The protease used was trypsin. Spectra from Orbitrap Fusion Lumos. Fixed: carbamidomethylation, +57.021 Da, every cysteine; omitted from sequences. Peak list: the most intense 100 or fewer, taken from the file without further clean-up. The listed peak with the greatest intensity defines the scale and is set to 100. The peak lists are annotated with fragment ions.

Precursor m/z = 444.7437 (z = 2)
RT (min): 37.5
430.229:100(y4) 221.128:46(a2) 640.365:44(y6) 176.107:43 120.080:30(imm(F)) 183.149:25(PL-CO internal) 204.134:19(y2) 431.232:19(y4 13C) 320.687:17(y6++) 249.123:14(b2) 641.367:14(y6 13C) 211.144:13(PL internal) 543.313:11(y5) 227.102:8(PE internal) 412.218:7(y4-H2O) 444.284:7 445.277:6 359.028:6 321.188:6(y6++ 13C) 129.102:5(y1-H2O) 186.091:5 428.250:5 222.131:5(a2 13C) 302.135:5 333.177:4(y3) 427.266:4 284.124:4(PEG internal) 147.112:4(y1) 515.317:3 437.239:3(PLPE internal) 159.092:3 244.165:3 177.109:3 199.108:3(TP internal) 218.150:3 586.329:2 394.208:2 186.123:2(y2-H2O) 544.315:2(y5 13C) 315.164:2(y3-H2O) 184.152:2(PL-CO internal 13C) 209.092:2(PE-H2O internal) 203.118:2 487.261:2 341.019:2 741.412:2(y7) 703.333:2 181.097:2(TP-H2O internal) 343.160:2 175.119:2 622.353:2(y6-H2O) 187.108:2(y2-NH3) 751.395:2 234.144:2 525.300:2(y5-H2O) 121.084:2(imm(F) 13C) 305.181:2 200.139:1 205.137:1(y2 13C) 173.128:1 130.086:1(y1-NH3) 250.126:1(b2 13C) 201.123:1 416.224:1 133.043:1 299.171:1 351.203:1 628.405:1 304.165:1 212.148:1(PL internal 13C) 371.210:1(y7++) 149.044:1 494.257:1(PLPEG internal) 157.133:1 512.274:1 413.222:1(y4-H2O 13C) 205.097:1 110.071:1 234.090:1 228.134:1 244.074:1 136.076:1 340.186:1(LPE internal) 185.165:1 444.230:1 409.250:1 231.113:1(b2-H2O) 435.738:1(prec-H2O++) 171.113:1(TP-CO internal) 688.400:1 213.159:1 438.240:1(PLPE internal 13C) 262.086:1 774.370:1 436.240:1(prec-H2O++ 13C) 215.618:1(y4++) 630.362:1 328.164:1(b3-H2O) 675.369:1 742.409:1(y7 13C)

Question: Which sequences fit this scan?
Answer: FTPLPEGK
Match confidence: secure

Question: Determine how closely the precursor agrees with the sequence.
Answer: Calculated m/z: 444.7449; error: -2.7 ppm.

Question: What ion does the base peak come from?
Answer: m/z: 430.229 | Ion: y4 | Description: the last 4 residues (PEGK), charge 1+

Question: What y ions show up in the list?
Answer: y1, y2, y3, y4, y5, y6 and y7.

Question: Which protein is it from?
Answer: CAAX prenyl protease 1 homolog (ZMPSTE24, O75844), residues 226 to 233.